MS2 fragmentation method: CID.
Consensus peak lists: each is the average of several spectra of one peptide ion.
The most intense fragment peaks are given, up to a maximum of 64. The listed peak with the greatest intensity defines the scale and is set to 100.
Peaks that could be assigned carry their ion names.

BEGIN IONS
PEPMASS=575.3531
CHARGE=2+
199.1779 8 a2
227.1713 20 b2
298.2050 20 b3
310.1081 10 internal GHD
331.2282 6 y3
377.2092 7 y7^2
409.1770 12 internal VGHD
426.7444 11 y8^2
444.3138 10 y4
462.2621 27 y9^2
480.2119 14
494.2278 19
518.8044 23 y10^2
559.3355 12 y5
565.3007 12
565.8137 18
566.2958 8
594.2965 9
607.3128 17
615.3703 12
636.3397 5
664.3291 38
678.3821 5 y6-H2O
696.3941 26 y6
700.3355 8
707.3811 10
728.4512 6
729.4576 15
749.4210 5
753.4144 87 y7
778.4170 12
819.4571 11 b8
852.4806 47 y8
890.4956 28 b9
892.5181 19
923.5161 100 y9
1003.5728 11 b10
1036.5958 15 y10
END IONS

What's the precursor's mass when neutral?
Applying (m/z − 1.00728) × 2 yields 1148.692 Da.

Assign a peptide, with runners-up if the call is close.
LLAVGHDIAIK
Match probability: 0.99
Could also be: nothing close

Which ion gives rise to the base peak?
Ion: y9. m/z: 923.5161. Corresponds to the last 9 residues (AVGHDIAIK), charge 1+.

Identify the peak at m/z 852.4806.
What appears at m/z 852.4806 is y8, namely the last 8 residues (VGHDIAIK), charge 1+.